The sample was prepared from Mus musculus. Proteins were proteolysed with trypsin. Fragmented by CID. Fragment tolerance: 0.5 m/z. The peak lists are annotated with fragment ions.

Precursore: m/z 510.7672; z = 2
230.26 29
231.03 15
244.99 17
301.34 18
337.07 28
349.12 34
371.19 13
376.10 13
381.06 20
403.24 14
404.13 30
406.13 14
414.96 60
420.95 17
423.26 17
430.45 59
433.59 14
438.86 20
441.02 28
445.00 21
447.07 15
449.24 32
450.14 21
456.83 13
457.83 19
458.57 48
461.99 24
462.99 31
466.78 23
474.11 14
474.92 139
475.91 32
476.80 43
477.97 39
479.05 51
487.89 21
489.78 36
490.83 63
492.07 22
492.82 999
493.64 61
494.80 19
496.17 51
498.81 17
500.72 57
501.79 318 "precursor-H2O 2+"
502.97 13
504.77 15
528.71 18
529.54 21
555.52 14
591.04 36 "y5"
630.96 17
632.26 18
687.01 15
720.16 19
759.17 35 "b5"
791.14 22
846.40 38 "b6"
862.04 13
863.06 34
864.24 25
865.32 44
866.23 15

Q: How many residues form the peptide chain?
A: Residues: 7.

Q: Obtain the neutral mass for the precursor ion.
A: From (m/z − 1.00728) × 2 we get 1019.520 Da.

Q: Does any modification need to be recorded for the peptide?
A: Yes. To report: a TMT 6/10/11-plex tag on the N-terminus.

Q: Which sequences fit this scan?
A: [TMT6plex]-AENSQSR [very strong]

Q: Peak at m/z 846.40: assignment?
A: m/z 846.40 represents b6, namely the first 6 residues (AENSQS), charge 1+.

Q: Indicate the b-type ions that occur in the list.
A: b5 and b6.

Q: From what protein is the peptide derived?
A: Asparaginyl-tRNA synthetase (Nars2, Q8BGV0), residues 244 to 250.

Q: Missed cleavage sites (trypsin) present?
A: Zero.